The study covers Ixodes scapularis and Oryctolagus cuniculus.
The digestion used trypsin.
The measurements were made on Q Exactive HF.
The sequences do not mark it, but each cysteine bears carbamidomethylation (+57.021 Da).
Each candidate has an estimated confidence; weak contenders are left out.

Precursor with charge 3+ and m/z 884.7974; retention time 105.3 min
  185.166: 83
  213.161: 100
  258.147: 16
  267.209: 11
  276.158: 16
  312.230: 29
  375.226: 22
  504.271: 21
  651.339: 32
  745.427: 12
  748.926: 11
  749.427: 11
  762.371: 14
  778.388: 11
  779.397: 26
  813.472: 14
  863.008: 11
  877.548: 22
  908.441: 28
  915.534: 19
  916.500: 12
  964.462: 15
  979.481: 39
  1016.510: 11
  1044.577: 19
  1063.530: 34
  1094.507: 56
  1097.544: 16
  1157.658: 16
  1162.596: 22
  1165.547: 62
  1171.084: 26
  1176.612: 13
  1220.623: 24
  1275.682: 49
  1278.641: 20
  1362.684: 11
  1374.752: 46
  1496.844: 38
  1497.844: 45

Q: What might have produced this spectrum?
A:
1. VLVFYVRPDGEVIADAEQFEVEK - near certain, 99%

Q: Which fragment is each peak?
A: y2 276.158, y3 375.226, y4 504.271, y5 651.339, y6 779.397, y7 908.441, y8 979.481, y9 1094.507, y10 1165.547, y11 1278.641, y19^2+ 1097.544, y20^2+ 1171.084, y21^2+ 1220.623, b2 213.161, b3 312.230, b11 1275.682, b12 1374.752, y2-18 258.147, y6-17 762.371, a2 185.166

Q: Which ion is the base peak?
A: That's b2 at m/z 213.161, in other words the first 2 residues (VL), charge 1+.